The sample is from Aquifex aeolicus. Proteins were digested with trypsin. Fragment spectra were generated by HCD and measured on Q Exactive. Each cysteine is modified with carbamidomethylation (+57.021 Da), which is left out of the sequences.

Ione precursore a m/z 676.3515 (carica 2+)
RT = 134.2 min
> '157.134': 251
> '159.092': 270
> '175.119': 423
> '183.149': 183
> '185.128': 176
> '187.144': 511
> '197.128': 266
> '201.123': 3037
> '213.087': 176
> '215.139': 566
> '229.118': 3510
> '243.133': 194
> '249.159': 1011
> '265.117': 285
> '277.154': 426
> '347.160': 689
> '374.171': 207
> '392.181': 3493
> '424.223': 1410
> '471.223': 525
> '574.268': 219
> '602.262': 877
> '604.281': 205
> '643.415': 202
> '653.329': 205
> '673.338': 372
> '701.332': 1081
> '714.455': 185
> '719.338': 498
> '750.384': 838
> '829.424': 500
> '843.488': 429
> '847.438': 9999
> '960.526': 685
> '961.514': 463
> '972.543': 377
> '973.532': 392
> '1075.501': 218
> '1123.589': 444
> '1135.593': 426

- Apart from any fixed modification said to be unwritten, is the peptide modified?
  Modifications to report: none.

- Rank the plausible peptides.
  - DIYIPPFEMVK [0.99]

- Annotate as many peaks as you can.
  201.123 is a2 | 229.118 is b2 | 249.159 is int. IY-CO | 277.154 is int. IY | 374.171 is b3-H2O | 392.181 is b3 | 424.223 is y7++ | 471.223 is int. PPFE | 602.262 is int. PPFEM | 604.281 is int. PFEMV | 653.329 is y5 | 701.332 is int. PPFEMV | 750.384 is y6 | 829.424 is y7-H2O | 847.438 is y7 | 960.526 is y8 | 1123.589 is y9

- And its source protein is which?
  Ribonuclease R (rnr, O67834), residues 89 to 99.

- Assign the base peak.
  The annotation at m/z 847.438 is y7, which stands for the last 7 residues (PPFEMVK), charge 1+.

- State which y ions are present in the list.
  y5, y6, y7, y8 and y9.

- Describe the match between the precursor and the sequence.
  A theoretical m/z of 676.3520 puts the error at -0.7 ppm.